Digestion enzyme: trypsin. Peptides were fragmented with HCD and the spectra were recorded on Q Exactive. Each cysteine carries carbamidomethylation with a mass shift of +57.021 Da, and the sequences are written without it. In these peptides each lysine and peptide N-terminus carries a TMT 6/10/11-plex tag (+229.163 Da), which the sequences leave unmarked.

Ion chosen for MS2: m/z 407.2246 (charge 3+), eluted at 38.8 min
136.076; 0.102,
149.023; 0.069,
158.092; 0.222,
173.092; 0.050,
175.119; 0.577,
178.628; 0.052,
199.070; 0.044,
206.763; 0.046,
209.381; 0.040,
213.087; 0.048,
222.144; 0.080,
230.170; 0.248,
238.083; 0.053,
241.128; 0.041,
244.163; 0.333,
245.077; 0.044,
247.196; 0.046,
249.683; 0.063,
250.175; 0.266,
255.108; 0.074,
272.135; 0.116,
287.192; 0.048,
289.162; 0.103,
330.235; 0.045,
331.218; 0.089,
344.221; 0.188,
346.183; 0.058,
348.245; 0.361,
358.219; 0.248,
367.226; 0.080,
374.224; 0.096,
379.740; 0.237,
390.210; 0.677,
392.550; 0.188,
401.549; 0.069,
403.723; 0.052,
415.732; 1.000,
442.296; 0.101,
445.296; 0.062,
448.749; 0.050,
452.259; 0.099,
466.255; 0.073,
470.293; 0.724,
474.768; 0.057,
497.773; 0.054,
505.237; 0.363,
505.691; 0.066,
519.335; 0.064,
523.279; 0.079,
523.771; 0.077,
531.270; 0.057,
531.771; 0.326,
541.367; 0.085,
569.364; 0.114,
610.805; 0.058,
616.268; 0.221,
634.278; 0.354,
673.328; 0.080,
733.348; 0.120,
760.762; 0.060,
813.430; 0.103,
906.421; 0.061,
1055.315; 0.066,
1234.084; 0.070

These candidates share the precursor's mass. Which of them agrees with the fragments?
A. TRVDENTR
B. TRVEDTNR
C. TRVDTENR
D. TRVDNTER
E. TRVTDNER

B
Count the b and y ions that match: 8 for A, 12 for B, 8 for C, 6 for D and 7 for E.

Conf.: very strong, 99%
Fragment matches:
mz,ion
158.092,y1-NH3
175.119,y1
230.170,whole tag
244.163,b2 2+
245.077,internal ED
272.135,y2-NH3
289.162,y2
331.218,b1
358.219,b4 2+
390.210,y3
401.549,prec-NH3 3+
415.732,b5 2+
466.255,b6 2+
470.293,b2-NH3
505.237,y4
523.279,b7 2+
569.364,b3-NH3
616.268,y5-H2O
634.278,y5
733.348,y6
813.430,b5-NH3